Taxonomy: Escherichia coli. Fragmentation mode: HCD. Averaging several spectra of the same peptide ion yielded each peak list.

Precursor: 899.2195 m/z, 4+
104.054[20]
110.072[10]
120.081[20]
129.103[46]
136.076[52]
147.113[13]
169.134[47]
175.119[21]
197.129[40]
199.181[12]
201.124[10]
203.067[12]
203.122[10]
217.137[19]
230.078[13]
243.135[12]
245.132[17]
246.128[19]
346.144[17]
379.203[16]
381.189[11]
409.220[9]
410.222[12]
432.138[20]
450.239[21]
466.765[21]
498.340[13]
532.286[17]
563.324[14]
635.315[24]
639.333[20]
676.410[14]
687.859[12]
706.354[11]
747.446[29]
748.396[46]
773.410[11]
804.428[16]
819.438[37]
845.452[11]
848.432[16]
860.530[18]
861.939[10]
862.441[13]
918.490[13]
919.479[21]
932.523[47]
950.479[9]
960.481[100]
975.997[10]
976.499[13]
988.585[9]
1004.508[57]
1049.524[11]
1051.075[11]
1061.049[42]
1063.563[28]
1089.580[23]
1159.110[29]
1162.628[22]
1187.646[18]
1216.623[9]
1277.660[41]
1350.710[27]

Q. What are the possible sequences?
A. KDHPDLLIMVDPVIGDIDSGIYVKPDLPEAYR
Match confidence: very high

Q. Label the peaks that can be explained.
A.
| m/z | ion |
|---|---|
| 104.054 | immonium M |
| 110.072 | immonium H |
| 136.076 | immonium Y |
| 169.134 | internal-PV-CO |
| 175.119 | y1 |
| 197.129 | internal-PV |
| 203.067 | internal-DS |
| 217.137 | internal-IM-CO |
| 245.132 | internal-IM |
| 346.144 | internal-MVD |
| 381.189 | b3 |
| 409.220 | y3 |
| 410.222 | b7++ |
| 466.765 | b8++ |
| 532.286 | b9++ |
| 635.315 | y5 |
| 639.333 | b11++ |
| 687.859 | b12++ |
| 706.354 | b6 |
| 748.396 | y6 |
| 804.428 | y14++ |
| 819.438 | b7 |
| 861.939 | y15++ |
| 862.441 | y15++ iso1 |
| 918.490 | y16++ |
| 932.523 | b8 |
| 960.481 | y8 |
| 975.997 | y17++ |
| 976.499 | y17++ iso1 |
| 1004.508 | y18++ |
| 1061.049 | y19++ |
| 1063.563 | b9 |
| 1159.110 | y21++ |
| 1162.628 | b10 |
| 1187.646 | y10 |
| 1216.623 | y22++ |
| 1277.660 | b11 |
| 1350.710 | y11 |

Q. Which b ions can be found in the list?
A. b3, b6, b7, b8, b9, b10, b11 and b12.

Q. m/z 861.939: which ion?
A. m/z: 861.939 | Ion: y15++ | Description: the last 15 residues (DSGIYVKPDLPEAYR), charge 2+

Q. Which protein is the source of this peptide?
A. Pyridoxine/pyridoxal/pyridoxamine kinase (pdxK, P40191), residues 115 to 146.